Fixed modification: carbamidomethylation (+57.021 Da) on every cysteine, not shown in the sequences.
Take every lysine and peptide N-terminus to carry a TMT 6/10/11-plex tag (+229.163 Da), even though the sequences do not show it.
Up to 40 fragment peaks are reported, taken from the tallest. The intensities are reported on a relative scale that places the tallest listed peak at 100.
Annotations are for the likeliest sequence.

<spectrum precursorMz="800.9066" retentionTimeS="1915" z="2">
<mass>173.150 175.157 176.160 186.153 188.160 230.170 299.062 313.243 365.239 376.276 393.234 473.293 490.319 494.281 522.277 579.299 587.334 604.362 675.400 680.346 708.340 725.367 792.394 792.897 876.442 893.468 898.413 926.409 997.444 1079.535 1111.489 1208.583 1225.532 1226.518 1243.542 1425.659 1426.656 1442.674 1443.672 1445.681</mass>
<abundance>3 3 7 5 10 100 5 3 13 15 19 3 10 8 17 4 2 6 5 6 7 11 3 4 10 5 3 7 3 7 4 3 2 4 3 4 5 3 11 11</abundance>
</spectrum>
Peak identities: y1 at 376.276, y2 at 490.319, y3 at 604.362, y4 at 675.400, y5 at 893.468, y7 at 1079.535, y8 at 1208.583, b1 at 393.234, b2 at 522.277, b3 at 579.299, b4 at 708.340, b5 at 926.409, b6 at 997.444, b7 at 1111.489, b8 at 1225.532, y2-17 at 473.293, y3-17 at 587.334, y5-17 at 876.442, a1 at 365.239, a2 at 494.281, a4 at 680.346, a5 at 898.413, prec-17(2+) at 792.394, whole tag at 230.170, prec-17(2+) isotope at 792.897
Candidates:
- YEGEW(+31.99)ANNK: 0.90
Molecular formula: C65[13C]8H107N15[15N]2O23
Precursor error: +3.2 ppm
Matched intensity: 76%
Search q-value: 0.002
From protein: Junctophilin-1 (Jph1, Q9ET80)
Protein's organism: Mus musculus

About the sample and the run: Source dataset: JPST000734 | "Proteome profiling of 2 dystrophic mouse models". Sample species: Mus musculus. Experimental condition: strain: C57BL/6 background; material: tibialis anterior muscle; health: mixed: healthy and Duchenne muscular dystrophy models; time: 16 weeks of age; multiplexed genotypes: wild type, mdx, mdx52 (3 mice each); fraction: IEF fraction 49. Cleavage enzyme: trypsin. Fragmentation: HCD; instrument: Q Exactive.